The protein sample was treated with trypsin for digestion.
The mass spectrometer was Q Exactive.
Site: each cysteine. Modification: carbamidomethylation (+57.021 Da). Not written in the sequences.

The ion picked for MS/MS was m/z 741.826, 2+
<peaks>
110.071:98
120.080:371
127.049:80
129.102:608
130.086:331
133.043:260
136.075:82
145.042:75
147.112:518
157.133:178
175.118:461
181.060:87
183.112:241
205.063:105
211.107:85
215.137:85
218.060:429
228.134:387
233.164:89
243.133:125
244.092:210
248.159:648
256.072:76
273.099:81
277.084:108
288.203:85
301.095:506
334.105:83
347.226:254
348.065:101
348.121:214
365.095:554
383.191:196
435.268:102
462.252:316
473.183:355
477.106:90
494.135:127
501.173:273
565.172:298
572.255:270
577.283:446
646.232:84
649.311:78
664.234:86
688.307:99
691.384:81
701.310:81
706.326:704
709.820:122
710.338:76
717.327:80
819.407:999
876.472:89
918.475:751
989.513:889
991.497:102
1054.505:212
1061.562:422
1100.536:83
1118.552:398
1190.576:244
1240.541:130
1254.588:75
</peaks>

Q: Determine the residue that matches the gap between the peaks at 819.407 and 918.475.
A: Measured gap 99.068 versus residue mass 99.068: a match to valine (V).

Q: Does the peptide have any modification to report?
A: Modified: yes (oxidation on M3).

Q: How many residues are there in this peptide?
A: 13 residues in total.

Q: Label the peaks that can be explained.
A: {"147.112": "y1 +K", "248.159": "y2 +T", "347.226": "y3 +V", "462.252": "y4 +D", "577.283": "y5 +D", "706.326": "y6 +E", "819.407": "y7 +I", "918.475": "y8 +V", "989.513": "y9 +A", "1118.552": "y10 +E", "218.060": "b2 +CG", "365.095": "b3 +M(ox)", "494.135": "b4 +E", "565.172": "b5 +A", "664.234": "b6 +V", "129.102": "y1-18", "130.086": "y1-17", "688.307": "y6-18", "1100.536": "y10-18", "301.095": "b3-64", "501.173": "b5-64", "646.232": "b6-18", "133.043": "a1", "205.063": "internal-GM(ox)", "215.137": "internal-IE-28", "243.133": "internal-IE", "277.084": "internal-M(ox)E", "334.105": "internal-GM(ox)E", "348.121": "internal-M(ox)EA", "473.183": "internal-IEDD"}

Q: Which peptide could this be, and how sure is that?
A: CGM(ox)EAVIEDDVTK
Chance of being right: 99%

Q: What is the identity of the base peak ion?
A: The signal at m/z 819.407 is annotated y7: the last 7 residues (IEDDVTK), charge 1+.

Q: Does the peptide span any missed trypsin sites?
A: No missed sites.

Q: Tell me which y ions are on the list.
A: y1, y2, y3, y4, y5, y6, y7, y8, y9 and y10.